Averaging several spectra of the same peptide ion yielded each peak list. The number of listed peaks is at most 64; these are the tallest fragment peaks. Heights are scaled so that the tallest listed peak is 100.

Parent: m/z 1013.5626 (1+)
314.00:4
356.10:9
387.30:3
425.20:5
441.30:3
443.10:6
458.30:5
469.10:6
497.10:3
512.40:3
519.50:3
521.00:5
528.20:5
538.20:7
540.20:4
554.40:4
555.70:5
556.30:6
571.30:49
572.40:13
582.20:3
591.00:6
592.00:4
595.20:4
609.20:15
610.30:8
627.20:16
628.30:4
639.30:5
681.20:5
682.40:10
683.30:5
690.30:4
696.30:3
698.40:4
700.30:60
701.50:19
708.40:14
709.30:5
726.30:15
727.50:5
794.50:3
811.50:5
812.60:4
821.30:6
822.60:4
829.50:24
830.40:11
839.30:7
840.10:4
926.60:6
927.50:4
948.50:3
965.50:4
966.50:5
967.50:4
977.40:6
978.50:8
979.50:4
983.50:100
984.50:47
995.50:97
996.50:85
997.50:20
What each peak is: 571.30 = y5 | 700.30 = y6 +E | 829.50 = y7 +E | 627.20 = b6 | 726.30 = b7 +V | 682.40 = y6-H2O | 609.20 = b6-H2O | 708.40 = b7-H2O | 995.50 = precursor-H2O | 572.40 = y5 13C | 610.30 = b6-H2O 13C | 628.30 = b6 13C | 683.30 = y6-H2O 13C | 709.30 = b7-H2O 13C | 830.40 = y7 13C
Best hit: SPEEIAVLR 99%
Modified residues: none
Monoisotopic mass: 1012.5553 Da
Cleavages seen: 5 of 8
Source protein: Xaa-Pro aminopeptidase (pepP, P15034)
Position in protein: 178-186
Taxon: Escherichia coli

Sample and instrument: The sample analysed here came from Escherichia coli. Fragmentation: CID. Fragment tolerance: 0.5 m/z.